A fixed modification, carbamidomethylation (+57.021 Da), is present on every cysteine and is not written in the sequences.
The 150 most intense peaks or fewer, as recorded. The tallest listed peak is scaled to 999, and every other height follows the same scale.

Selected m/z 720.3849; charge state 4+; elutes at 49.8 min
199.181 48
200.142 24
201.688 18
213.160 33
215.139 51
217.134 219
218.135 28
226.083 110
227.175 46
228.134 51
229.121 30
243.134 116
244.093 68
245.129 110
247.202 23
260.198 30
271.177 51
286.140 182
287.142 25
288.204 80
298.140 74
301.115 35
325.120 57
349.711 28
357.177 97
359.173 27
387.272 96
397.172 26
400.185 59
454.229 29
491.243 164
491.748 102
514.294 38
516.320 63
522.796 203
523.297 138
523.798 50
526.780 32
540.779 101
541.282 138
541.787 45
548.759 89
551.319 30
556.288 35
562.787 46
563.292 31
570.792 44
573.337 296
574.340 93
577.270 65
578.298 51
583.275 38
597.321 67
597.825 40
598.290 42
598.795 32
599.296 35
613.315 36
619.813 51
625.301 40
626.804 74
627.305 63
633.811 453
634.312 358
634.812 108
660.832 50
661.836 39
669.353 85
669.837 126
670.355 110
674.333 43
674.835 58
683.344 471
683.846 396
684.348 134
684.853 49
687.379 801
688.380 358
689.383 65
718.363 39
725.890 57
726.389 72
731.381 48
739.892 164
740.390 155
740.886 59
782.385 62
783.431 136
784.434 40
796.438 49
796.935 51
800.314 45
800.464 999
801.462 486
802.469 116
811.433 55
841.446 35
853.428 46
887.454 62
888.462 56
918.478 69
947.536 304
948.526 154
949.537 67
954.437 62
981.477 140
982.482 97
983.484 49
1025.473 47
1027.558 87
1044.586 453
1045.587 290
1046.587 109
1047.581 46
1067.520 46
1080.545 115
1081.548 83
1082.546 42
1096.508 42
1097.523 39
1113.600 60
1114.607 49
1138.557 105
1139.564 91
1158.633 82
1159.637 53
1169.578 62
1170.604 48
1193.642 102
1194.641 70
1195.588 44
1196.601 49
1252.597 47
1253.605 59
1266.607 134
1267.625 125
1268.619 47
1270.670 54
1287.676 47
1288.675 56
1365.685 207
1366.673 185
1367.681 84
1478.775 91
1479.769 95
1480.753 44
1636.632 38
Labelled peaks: 800.46 y7 | 687.38 y6 | 801.46 y7 M+1 | 683.34 b13++ | 1044.59 y9 | 633.81 b12++ | 683.85 b13++ M+1 | 634.31 b12++ M+1 | 688.38 y6 M+1 | 947.54 y8 | 573.34 y5 | 1045.59 y9 M+1 | 217.13 int. PF-CO | 1365.69 b13 | 522.80 y9++ | 286.14 b3 | 739.89 b14++ | 740.39 b14++ M+1 | 523.30 y9++ M+1 | 783.43 y7-NH3 | 684.35 b13++ M+2 | 1266.61 b12 | 243.13 int. IE | 802.47 y7 M+2 | 245.13 int. PF | 670.36 y6-NH3 | 226.08 int. EN-H2O | 1046.59 y9 M+2 | 634.81 b12++ M+2 | 1138.56 b11 | 357.18 int. IEN | 387.27 y3 | 1479.77 b14 M+1 | 574.34 y5 M+1 | 1139.56 b11 M+1 | 1478.78 b14 | 1027.56 y9-NH3 | 1158.63 y10 | 288.20 y2 | 298.14 int. PAE | 244.09 int. EN | 689.38 y6 M+2 | 516.32 y4 | 954.44 b9 | 400.19 int. NGEV | 740.89 b14++ M+2 | 674.84 b13-NH3++ | 1288.68 y23-NH3++ | 1159.64 y10 M+1 | 228.13 int. QV | 796.94 b15++ M+1 | 215.14 int. IE-CO | 271.18 y2-NH3 | 523.80 y9++ M+2 | 684.85 b13++ M+3 | 796.44 b15++ | 199.18 int. II-CO | 731.38 b14-NH3++ | 1287.68 y11 | 1067.52 b10 | 1047.58 y9 M+3 | 227.18 int. II | 674.33 b13-H2O++ | 625.30 b12-NH3++ | 784.43 y7-NH3 M+1 | 583.28 b6 | 301.12 int. NGE | 213.16 int. VI | 229.12 int. EV | 454.23 b5 | 218.14 int. PF-CO M+1 | 359.17 int. NPF | 287.14 b3 M+1 | 200.14 int. QV-CO
Plausible peptides:
1) LGDPAEYAHLAQVIIENPFLNGEVIR [0.99]
Molecular formula: C131H204N34O39
Precursor error: +2.8 ppm
Bond coverage: 19 of 25
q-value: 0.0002
Protein's organism: Sus scrofa

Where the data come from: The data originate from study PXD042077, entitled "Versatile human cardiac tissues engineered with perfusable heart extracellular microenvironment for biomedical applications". The sample was sourced from Sus scrofa domesticus. Experimental condition: material: decellularized heart extracellular matrix hydrogel. Proteins were cut into peptides with trypsin. Acquired on Q Exactive HF with HCD.